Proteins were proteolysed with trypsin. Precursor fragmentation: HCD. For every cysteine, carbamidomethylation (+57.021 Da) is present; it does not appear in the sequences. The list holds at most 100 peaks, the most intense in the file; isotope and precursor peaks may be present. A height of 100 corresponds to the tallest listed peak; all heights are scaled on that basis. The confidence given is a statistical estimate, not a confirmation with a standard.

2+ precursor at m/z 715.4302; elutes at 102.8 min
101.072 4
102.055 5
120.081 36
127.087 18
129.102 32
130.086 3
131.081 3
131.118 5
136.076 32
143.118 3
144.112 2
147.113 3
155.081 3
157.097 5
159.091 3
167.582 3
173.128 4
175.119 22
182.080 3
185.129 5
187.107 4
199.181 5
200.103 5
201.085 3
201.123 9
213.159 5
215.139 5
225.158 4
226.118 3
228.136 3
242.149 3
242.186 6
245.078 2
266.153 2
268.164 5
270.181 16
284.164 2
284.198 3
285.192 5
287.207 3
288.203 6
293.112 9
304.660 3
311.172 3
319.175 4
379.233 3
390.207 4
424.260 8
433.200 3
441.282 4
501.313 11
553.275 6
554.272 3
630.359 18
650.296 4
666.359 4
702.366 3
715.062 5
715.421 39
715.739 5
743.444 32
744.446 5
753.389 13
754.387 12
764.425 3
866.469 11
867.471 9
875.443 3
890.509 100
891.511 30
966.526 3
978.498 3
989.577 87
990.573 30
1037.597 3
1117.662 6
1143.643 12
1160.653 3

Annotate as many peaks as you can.
y1 +R 175.119; y2 +I 288.203; y4 +NV 501.313; y5 +E 630.359; y6 +L 743.444; y7 +F 890.509; y8 +V 989.577; y9 +K 1117.662; b2 +(+43.01)-GV 200.103; b4 +LK 441.282; b4-NH3 424.260; a3 285.192; internal VL 213.159; internal LK 242.186; E immonium 102.055; F immonium 120.081; y6 M+1 744.446; y7 M+1 891.511; y8 M+1 990.573

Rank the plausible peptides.
(+43.01)-GVLKVFLENVIR, 0.95

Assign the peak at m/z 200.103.
The m/z 200.103 peak is b2, meaning the first 2 residues (GV), charge 1+.

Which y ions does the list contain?
y1, y2, y4, y5, y6, y7, y8 and y9.

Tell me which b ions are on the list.
b2 and b4.

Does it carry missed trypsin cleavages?
The peptide has 1, after K4.